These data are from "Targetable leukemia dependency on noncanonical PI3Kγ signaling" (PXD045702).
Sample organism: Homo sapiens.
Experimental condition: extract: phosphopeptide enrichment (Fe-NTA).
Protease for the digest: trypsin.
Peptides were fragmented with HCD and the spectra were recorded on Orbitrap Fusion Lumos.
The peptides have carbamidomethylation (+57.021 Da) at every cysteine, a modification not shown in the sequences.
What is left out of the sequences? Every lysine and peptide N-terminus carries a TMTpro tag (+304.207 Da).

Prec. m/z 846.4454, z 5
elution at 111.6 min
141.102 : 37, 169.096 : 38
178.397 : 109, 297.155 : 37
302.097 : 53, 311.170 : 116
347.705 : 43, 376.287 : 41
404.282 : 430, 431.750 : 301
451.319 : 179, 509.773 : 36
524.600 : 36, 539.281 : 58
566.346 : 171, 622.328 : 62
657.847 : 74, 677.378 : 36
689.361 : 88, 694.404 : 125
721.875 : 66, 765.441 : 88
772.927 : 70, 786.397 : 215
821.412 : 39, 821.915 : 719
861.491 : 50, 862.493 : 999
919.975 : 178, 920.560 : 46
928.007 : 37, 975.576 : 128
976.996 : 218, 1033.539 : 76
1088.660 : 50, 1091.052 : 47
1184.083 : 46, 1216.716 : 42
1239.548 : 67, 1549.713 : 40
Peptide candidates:
* VPPPRS[Phospho]PQAQEAPVNIDEGLTGCTIQLLPAQDK (prob. 0.99)
Modified residues: phosphorylation on S6
Elemental formula: C169[13C]14H302N45[15N]4O60PS
Theoretical neutral mass: 4227.1896 Da
Error: +0.2 ppm
Explained intensity: 92%
Bond coverage: 20 of 32
Taxon: Homo sapiens
Neutral mass: 4227.191 Da
Order not shown by the fragments: P2-S6, P7-Q8, P13-V14, E18-G19, L20-I25
Explained peaks: 862.493 = y5, 821.915 = b12 2+, 404.282 = b1, 431.750 = y5 2+, 976.996 = b15 2+, 786.397 = b11 2+, 451.319 = y1, 919.975 = b14 2+, 566.346 = y2, 975.576 = y6, 694.404 = y3, 311.170 = int(PVN), 765.441 = y4, 1033.539 = b16 2+, 657.847 = b9 2+, 772.927 = b12-H3PO4 2+, 721.875 = b10 2+, 622.328 = b8 2+, 539.281 = int(PVNID), 302.097 = int(DEG), 1088.660 = y7, 1091.052 = b17 2+, 920.560 = b6-H3PO4, 1184.083 = b19 2+, 347.705 = y3 2+, 1216.716 = y8, 376.287 = a1, 169.096 = int(AP), 928.007 = b15-H3PO4 2+, 297.155 = int(PQA), 141.102 = int(AP-CO), 509.773 = b6 2+, 677.378 = y3-NH3